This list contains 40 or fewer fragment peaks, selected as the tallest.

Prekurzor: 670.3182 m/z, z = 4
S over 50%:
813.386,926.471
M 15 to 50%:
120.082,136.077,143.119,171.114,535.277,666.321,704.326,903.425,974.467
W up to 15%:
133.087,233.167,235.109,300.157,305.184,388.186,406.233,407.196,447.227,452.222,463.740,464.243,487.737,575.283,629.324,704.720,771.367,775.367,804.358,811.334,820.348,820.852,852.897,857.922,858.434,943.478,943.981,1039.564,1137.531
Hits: {"AVEFQEAQAYADDNSLLFMETSAK": 0.99}
Modified residues: none
Error: +8.2 ppm
Intensity explained: 80%
Bonds covered: 16 of 23
Protein: Ras-related protein Rab-5C (RAB5C, P51148)
Protein positions: 143-166
Protein's organism: Homo sapiens
Residues the ladder does not order: A1-V2, A11-S15, S22-K24
Annotation: 120.082 (F immonium), 136.077 (Y immonium), 143.119 (a2), 171.114 (b2), 235.109 (internal AY), 300.157 (b3), 305.184 (y3), 406.233 (y4), 407.196 (y7 2+), 447.227 (b4), 463.740 (y8 2+), 464.243 (y8 2+ isotope), 535.277 (y5), 575.283 (b5), 666.321 (y6), 704.326 (b6), 771.367 (y14 2+), 775.367 (b7), 813.386 (y7), 852.897 (y15 2+), 903.425 (b8), 926.471 (y8), 974.467 (b9), 1039.564 (y9), 1137.531 (b10)

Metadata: Organism(s): Homo sapiens. Enzymatic digestion was performed using trypsin. Peptides were fragmented with HCD.